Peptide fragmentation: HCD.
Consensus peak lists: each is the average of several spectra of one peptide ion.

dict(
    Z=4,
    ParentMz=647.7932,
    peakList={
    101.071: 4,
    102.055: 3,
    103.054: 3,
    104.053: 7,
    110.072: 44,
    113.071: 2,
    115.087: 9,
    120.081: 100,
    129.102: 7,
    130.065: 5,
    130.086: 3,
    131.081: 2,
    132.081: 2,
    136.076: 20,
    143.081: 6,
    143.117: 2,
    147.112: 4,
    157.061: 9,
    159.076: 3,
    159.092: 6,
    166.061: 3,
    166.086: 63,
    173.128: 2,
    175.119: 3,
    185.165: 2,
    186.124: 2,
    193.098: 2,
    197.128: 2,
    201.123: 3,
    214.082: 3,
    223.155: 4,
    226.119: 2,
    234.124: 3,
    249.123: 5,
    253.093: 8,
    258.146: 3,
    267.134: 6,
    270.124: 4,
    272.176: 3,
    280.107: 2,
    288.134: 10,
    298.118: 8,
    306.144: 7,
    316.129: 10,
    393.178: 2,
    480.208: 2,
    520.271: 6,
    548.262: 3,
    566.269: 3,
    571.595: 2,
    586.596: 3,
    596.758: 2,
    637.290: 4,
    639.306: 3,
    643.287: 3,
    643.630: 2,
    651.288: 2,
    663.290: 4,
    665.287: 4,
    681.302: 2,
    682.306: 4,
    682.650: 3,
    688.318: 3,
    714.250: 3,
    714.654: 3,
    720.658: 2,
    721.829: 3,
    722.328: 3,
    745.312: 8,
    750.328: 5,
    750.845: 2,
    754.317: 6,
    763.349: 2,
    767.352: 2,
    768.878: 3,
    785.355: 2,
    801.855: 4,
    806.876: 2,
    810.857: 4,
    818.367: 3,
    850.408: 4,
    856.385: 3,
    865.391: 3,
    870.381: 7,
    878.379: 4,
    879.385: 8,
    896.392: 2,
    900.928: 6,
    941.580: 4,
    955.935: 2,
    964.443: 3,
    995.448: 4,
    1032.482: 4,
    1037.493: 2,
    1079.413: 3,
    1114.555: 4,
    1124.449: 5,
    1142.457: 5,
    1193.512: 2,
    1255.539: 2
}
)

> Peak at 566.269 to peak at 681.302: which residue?
The residue matching the gap of 115.033 is aspartate (D), residue mass 115.027.

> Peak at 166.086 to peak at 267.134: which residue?
Observed difference: 101.048. Matching residue: threonine (T). Residue mass: 101.048.

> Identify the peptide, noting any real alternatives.
#1 EWLHDSQMDLHDIHIGYSSGTF - 99%

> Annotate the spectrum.
| m/z | ion |
|---|---|
| 101.071 | imm Q |
| 102.055 | a1 |
| 104.053 | imm M |
| 110.072 | imm H |
| 120.081 | imm F |
| 131.081 | internal GT-CO |
| 136.076 | imm Y |
| 159.076 | internal GT |
| 159.092 | imm W |
| 166.086 | y1 |
| 249.123 | y2-H2O |
| 253.093 | internal HD |
| 267.134 | y2 |
| 288.134 | a2 |
| 298.118 | b2-H2O |
| 306.144 | y3-H2O |
| 316.129 | b2 |
| 393.178 | y4-H2O |
| 480.208 | y5-H2O |
| 548.262 | b4-H2O |
| 566.269 | b4 |
| 586.596 | b14³⁺ |
| 643.287 | b16³⁺ |
| 643.630 | b16³⁺ 13C |
| 663.290 | b5-H2O |
| 681.302 | b5 |
| 720.658 | y19³⁺ |
| 745.312 | b12-H2O²⁺ |
| 750.328 | b6-H2O |
| 754.317 | b12²⁺ |
| 801.855 | b13-H2O²⁺ |
| 810.857 | b13²⁺ |
| 870.381 | b14-H2O²⁺ |
| 878.379 | b7-H2O |
| 879.385 | b14²⁺ |
| 896.392 | b7 |
| 955.935 | b16-NH3²⁺ |
| 964.443 | b16²⁺ |
| 1124.449 | b9-H2O |
| 1142.457 | b9 |
| 1255.539 | b10 |